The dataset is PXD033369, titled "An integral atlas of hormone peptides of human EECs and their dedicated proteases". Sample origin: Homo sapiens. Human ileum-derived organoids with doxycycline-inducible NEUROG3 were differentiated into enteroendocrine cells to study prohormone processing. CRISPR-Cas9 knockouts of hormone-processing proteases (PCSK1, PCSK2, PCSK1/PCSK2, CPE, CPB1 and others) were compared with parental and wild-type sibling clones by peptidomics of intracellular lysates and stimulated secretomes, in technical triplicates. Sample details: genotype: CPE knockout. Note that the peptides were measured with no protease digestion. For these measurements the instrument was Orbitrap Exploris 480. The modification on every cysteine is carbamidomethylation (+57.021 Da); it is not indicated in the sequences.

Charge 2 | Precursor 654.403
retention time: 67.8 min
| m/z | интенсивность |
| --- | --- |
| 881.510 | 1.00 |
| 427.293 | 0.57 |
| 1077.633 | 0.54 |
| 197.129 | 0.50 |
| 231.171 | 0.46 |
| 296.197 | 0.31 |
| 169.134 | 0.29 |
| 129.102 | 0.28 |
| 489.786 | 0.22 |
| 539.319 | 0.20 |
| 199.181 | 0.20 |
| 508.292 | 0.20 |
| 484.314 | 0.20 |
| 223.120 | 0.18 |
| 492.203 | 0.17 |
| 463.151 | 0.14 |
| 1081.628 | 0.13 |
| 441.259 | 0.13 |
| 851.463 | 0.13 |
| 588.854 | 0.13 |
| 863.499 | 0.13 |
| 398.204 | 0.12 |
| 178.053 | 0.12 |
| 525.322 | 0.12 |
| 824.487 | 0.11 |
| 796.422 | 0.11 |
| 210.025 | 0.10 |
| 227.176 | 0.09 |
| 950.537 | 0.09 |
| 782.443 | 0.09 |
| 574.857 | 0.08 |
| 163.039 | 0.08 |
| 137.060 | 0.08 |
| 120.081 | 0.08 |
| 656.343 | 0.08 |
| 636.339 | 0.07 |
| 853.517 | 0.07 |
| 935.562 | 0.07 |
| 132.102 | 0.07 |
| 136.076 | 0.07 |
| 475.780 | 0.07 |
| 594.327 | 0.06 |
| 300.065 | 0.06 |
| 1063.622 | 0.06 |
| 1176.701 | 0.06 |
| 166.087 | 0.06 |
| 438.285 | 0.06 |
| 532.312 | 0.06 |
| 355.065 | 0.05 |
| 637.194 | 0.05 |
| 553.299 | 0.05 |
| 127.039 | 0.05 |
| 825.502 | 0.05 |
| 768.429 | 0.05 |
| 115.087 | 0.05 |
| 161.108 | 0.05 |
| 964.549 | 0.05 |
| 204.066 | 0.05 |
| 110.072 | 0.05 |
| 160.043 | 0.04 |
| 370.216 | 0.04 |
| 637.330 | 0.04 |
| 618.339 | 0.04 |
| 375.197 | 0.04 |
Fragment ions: y1 (132.10), y2 (231.17), y4 (427.29), y9 (824.49), y11 (1081.63), b2 (227.18), b4 (484.31), b8 (782.44), b9 (881.51), b9 2+ (441.26), b10 2+ (489.79), b11 (1077.63), b11 2+ (539.32), b12 (1176.70), b12 2+ (588.85), y11-H2O (1063.62), y11-H2O 2+ (532.31), b9-H2O (863.50), a2 (199.18), a9 (853.52), int VP-CO (169.13), int VP (197.13), int VPV (296.20), int PGSGV (398.20)
Top hit: LIKEPGSGVPVVL
Estimated confidence: 99%
Molecular formula: C61H106N14O17 | Calculated mass: 1306.7860 Da | Species: Homo sapiens | Order taken from the database: K3-E4, P5-G8